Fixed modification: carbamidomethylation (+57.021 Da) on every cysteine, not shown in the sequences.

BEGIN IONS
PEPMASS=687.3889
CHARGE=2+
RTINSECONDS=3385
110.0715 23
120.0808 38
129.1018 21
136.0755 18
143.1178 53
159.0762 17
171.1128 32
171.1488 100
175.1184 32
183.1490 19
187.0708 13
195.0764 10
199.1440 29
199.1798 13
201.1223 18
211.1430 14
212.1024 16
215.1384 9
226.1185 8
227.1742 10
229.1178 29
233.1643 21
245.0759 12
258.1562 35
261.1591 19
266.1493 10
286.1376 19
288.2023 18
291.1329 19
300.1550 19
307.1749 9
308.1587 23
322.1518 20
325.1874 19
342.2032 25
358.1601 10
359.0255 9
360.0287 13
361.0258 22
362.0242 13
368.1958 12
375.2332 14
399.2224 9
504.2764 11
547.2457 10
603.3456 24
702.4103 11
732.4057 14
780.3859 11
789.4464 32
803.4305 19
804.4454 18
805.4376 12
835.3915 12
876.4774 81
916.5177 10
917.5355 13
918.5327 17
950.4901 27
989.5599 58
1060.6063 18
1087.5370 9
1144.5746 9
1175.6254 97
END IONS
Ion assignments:
y1 175.1184
y2 288.2023
y3 375.2332
y4 504.2764
y5 603.3456
y6 702.4103
y7 789.4464
y8 876.4774
y9 989.5599
y10 1060.6063
y11 1175.6254
b2 199.1440
a2 171.1488
internal VN[Deamidated]A 286.1376
internal N[Deamidated]AL 300.1550
internal VN[Deamidated]AL 399.2224
Top candidate: VVN[Deamidated]ALSSVVESLR
Estimated probability: 0.99
Also possible: -
PTMs: deamidation on N3
Elemental formula: C59H104N16O21
Precursor error: +5.1 ppm
Backbone bonds with an ion: 11 of 12
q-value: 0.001
Observed mass: 1372.763 Da

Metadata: Protease used: trypsin. Acquired on Q Exactive with HCD.